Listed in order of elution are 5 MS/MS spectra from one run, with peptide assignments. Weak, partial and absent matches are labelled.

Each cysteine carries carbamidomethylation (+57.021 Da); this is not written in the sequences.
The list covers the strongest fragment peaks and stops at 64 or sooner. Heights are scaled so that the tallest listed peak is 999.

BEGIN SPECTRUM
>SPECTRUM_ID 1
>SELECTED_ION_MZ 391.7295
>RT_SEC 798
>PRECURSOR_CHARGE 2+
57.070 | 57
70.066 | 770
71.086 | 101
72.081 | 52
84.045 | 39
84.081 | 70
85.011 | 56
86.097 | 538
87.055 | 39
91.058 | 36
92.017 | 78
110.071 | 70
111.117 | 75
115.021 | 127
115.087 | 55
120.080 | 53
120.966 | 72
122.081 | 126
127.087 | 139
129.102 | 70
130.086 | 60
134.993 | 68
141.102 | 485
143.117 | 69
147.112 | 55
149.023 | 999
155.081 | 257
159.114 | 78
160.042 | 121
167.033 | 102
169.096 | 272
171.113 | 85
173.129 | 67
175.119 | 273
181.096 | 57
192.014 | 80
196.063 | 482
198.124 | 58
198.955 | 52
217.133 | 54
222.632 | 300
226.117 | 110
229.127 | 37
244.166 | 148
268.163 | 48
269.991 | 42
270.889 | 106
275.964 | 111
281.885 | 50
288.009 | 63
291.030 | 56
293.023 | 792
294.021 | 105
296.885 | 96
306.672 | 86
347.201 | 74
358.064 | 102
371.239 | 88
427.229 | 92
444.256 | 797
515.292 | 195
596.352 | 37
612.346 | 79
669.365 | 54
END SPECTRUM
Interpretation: LGPAPTAR [99%]
Molecular formula: C34H59N11O10 | Share of listed intensity explained: 36% | Species: Mus musculus
Fragment assignments:
70.066	immonium P
86.097	immonium L/I
143.117	a2
171.113	b2
175.119	y1
222.632	y4++
226.117	int(GPA)
229.127	y2-NH3
268.163	b3
306.672	y6++
347.201	y3
427.229	y4-NH3
444.256	y4
515.292	y5
612.346	y6
669.365	y7

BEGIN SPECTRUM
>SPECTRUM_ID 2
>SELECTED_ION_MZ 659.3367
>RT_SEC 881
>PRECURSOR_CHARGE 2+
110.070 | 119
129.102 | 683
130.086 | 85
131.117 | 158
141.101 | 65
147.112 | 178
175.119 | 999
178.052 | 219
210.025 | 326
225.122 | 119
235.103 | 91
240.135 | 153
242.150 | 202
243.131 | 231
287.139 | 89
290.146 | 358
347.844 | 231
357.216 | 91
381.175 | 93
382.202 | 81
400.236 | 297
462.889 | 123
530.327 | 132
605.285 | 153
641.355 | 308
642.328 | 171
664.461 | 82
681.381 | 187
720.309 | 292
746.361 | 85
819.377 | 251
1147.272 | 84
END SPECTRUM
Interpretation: IQEKVDSIDDR [95%]
Molecular formula: C54H92N16O22 | Share of listed intensity explained: 35% | Species: Mus musculus
Fragment assignments:
175.119	y1
225.122	b2-NH3
242.150	b2
290.146	y2
605.285	y5
720.309	y6
819.377	y7

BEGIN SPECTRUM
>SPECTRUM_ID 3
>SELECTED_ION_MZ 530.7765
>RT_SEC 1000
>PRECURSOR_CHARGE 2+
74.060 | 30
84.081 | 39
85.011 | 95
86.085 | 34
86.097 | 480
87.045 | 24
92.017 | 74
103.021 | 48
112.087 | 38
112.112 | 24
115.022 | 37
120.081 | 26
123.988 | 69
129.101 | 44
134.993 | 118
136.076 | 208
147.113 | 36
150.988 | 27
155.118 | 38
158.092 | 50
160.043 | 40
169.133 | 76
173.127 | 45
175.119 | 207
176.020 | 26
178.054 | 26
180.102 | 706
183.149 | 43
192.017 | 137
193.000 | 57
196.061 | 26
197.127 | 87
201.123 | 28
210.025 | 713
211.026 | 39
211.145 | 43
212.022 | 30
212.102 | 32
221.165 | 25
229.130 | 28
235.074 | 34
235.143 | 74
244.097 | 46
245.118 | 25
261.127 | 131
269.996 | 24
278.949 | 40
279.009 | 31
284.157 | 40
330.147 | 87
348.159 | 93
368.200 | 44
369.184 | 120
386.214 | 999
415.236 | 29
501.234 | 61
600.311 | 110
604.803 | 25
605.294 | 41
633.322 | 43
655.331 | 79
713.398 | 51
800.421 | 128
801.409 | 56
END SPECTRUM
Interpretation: IM[Oxidation]SIVDPNR [99%]
Molecular formula: C44H77N13O15S | Share of listed intensity explained: 41% | Species: Mus musculus
Fragment assignments:
86.097	immonium L/I
112.087	immonium R-NH3
158.092	y1-NH3
175.119	y1
197.127	b2-CH4SO
261.127	b2
330.147	b3-H2O
348.159	b3
369.184	y3-NH3
386.214	y3
600.311	y5
713.398	y6
800.421	y7

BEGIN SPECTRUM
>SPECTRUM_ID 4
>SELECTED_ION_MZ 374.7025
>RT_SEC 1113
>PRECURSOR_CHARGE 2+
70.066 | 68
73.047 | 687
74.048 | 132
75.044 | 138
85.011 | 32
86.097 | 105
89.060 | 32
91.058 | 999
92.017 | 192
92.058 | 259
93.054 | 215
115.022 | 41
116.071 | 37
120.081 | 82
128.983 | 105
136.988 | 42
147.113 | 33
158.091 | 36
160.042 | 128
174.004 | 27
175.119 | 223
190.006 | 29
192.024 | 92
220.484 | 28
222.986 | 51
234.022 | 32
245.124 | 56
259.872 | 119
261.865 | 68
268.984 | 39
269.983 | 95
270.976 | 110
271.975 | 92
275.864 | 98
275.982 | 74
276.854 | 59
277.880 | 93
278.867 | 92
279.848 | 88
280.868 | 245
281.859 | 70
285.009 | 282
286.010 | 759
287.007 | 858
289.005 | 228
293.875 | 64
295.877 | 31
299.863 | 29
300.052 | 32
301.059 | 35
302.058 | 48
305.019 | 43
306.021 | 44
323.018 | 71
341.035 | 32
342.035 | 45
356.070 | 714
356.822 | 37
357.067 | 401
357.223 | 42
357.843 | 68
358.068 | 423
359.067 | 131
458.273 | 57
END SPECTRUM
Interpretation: not identified

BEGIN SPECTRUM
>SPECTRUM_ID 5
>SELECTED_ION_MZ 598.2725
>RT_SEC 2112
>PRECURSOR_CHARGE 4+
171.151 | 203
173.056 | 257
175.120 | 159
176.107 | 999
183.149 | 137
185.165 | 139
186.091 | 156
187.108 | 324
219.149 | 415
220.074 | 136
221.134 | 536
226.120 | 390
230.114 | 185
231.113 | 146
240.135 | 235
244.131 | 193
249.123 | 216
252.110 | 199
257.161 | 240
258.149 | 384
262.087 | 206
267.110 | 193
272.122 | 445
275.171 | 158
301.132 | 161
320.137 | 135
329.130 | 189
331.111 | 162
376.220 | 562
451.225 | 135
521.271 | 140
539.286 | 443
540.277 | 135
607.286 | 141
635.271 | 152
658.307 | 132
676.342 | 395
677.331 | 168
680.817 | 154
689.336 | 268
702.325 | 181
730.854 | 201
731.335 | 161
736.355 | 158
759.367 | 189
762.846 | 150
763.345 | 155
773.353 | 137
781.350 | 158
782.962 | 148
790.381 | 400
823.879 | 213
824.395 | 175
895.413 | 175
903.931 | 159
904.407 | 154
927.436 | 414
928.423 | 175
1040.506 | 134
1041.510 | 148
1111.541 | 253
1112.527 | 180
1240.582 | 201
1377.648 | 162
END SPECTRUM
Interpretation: GDVFTCSVM[Oxidation]HEALHNHYTQK [99%]
Molecular formula: C102H152N30O33S2 | Share of listed intensity explained: 38%
Fragment assignments:
173.056	b2
226.120	y5+++
244.131	a3
257.161	y2-H2O
258.149	y2-NH3
272.122	b3
275.171	y2
376.220	y3
521.271	y4-H2O
539.286	y4
676.342	y5
680.817	y11-NH3++
689.336	y11++
730.854	y12-CH4SO++
762.846	y12++
763.345	y12++ isotope
773.353	y6-NH3
790.381	y6
927.436	y7
1377.648	y11

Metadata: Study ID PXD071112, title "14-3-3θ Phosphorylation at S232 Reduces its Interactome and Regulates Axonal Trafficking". The biological source of the sample is Mus musculus. Enzyme used for proteolysis: trypsin. MS instrument: LTQ Orbitrap Velos | fragmentation: HCD.